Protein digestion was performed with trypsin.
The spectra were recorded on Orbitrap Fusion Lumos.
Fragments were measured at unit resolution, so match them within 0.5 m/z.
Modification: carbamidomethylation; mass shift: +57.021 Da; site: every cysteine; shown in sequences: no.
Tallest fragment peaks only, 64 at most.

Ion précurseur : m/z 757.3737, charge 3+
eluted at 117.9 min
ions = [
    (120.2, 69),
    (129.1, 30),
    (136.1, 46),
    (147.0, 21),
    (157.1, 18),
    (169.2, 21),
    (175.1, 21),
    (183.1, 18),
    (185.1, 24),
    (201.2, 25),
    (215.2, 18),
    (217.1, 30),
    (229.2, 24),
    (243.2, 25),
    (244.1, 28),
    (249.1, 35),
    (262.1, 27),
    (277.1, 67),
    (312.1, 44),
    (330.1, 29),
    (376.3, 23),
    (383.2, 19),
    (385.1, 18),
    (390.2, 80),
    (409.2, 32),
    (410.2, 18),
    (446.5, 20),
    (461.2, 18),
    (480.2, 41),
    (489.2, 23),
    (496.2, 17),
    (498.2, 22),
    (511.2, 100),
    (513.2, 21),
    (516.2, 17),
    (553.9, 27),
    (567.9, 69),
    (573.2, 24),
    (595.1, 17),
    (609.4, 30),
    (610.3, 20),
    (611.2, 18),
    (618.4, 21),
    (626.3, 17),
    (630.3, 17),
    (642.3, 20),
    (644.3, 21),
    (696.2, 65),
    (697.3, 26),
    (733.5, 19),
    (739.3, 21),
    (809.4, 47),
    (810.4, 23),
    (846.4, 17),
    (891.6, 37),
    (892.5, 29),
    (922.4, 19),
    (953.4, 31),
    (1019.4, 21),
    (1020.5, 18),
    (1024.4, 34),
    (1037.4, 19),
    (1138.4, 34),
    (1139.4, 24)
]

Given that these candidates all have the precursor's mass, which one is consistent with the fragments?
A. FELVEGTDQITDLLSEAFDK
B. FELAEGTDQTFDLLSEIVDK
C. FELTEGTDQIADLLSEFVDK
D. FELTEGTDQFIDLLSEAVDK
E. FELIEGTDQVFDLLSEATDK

Option A. The matched b and y ions number 17 for A, 6 for B, 4 for C, 4 for D and 7 for E.

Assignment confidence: 99%
Assigned peaks: 120.2 (immonium F), 129.1 (y1-H2O), 147.0 (y1), 244.1 (y2-H2O), 249.1 (a2), 262.1 (y2), 277.1 (b2), 390.2 (b3), 409.2 (y3), 480.2 (y4), 489.2 (b4), 609.4 (y5), 618.4 (b5), 626.3 (y11++), 696.2 (y6), 697.3 (y6 isotope), 809.4 (y7), 810.4 (y7 isotope), 891.6 (y16++), 922.4 (y8), 1019.4 (b9), 1037.4 (y9), 1138.4 (y10), 1139.4 (y10 isotope)